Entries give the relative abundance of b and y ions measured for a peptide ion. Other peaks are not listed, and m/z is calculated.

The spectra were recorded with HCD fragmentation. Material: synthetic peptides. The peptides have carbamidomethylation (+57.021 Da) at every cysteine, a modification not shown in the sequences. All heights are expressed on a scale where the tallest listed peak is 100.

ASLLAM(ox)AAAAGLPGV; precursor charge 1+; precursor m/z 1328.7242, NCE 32
272.160  94% "y3"
385.245  47% "y4"
442.266  4% "y5"
456.282  56% "b5"
513.303  13% "y6"
584.340  16% "y7"
603.317  58% "b6"
655.377  14% "y8"
674.354  99% "b7"
726.414  15% "y9"
745.391  100% "b8"
816.428  63% "b9"
873.450  32% "y10"
887.466  31% "b10"
944.487  38% "y11"
1057.571  5% "y12"

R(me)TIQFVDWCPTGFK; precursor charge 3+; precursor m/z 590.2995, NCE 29
147.113  2% "y1"
257.161  14% "b4 2+"
272.172  2% "b2"
275.155  6% "y5 2+"
330.695  4% "b5 2+"
351.203  7% "y3"
355.171  2% "y6 2+"
380.229  2% "b6 2+"
385.256  14% "b3"
448.210  4% "y7 2+"
452.250  2% "y4"
513.314  68% "b4"
530.782  1% "b8 2+"
549.303  67% "y5"
555.258  1% "y9 2+"
660.383  100% "b5"
709.334  40% "y6"
759.451  21% "b6"
874.478  44% "b7"
895.413  25% "y7"
1010.440  72% "y8"
1060.557  5% "b8"
1109.508  9% "y9"
1220.588  1% "b9"
1256.577  2% "y10"

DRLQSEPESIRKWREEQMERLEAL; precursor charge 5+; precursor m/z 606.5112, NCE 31
132.102  6% "y1"
203.139  1% "y2"
257.143  1% "b4 2+"
272.135  3% "b2"
300.659  2% "b5 2+"
385.219  5% "b3"
513.278  12% "b4"
600.310  11% "b5"
692.034  5% "y16 3+"
729.353  7% "b6"
735.048  6% "y17 3+"
767.399  100% "y18 3+"
810.413  3% "y19 3+"
839.424  9% "y20 3+"

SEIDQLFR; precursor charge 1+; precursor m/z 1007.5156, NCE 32
175.119  30% "y1"
217.082  19% "b2"
322.187  6% "y2"
330.166  10% "b3"
435.271  5% "y3"
445.193  11% "b4"
563.330  100% "y4"
573.251  12% "b5"
678.357  5% "y5"
686.336  9% "b6"
791.441  23% "y6"
833.404  1% "b7"

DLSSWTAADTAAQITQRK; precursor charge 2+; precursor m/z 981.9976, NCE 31
147.113  9% "y1"
229.118  40% "b2"
316.150  17% "b3"
403.182  16% "b4"
431.272  18% "y3"
532.320  41% "y4"
637.347  12% "y12 2+"
645.404  22% "y5"
687.870  18% "y13 2+"
761.346  14% "b7"
773.463  23% "y6"
780.910  30% "y14 2+"
824.426  28% "y15 2+"
844.500  32% "y7"
867.942  27% "y16 2+"
915.537  33% "y8"
924.484  10% "y17 2+"
1016.585  69% "y9"
1131.612  75% "y10"
1202.649  98% "y11"
1273.686  100% "y12"
1374.734  96% "y13"
1560.813  11% "y14"